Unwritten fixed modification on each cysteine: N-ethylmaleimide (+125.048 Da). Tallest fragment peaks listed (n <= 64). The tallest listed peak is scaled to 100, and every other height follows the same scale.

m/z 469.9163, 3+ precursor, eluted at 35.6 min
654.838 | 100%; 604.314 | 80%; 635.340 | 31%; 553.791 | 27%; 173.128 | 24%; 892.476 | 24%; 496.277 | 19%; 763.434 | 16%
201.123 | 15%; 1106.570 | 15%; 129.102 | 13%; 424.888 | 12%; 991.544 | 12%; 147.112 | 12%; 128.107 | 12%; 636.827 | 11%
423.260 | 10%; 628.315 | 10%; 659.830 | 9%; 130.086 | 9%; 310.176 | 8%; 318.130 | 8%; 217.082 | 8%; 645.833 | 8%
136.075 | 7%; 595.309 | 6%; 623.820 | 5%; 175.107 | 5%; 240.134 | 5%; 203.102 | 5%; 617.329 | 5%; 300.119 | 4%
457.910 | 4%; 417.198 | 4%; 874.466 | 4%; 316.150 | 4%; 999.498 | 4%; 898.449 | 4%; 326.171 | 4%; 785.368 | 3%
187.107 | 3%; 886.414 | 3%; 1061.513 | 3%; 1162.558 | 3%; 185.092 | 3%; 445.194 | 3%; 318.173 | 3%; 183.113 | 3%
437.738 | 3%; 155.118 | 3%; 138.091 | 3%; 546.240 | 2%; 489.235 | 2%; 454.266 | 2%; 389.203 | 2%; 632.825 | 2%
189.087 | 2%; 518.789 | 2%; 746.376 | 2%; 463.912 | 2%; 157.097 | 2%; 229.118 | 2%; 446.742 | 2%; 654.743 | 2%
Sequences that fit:
#1 VTTDVEKPDLYK (confidence 0.99)
Modifications: none
Elemental formula: C63H102N14O22
Error: -1.6 ppm
Cleavages seen: 10 of 11
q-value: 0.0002
Precursor neutral mass: 1406.727 Da
Peak identities: 129.102 [y1-H2O], 130.086 [y1-NH3], 136.075 [imm(Y)], 147.112 [y1], 173.128 [a2], 175.107 [internal TT-CO], 183.113 [b2-H2O], 185.092 [internal TT-H2O], 189.087 [internal TD-CO], 201.123 [b2], 203.102 [internal TT], 217.082 [internal TD], 229.118 [internal VE], 300.119 [internal TTD-H2O], 310.176 [y2], 316.150 [internal TDV], 318.130 [internal TTD], 318.173 [y5++], 326.171 [internal PDL], 389.203 [a4], 417.198 [b4], 423.260 [y3], 437.738 [y7-H2O++], 445.194 [internal TDVE], 446.742 [y7++], 454.266 [internal VEKP], 463.912 [precursor-H2O+++], 489.235 [internal PDLY], 496.277 [y8++], 553.791 [y9++], 595.309 [y10-H2O++], 604.314 [y10++], 617.329 [y5-H2O], 635.340 [y5], 645.833 [y11-H2O++], 654.838 [y11++], 763.434 [y6], 874.466 [y7-H2O], 892.476 [y7], 991.544 [y8], 1106.570 [y9]

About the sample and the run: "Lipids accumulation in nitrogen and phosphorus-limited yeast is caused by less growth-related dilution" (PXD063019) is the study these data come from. Organisms in this study: Yarrowia lipolytica and Rhodotorula toruloides. Experimental condition: strain: IFO0880; material: cells; method: label-free data-dependent acquisition, Orbitrap Fusion Lumos. The proteins were cleaved with trypsin. Fragmentation technique: HCD.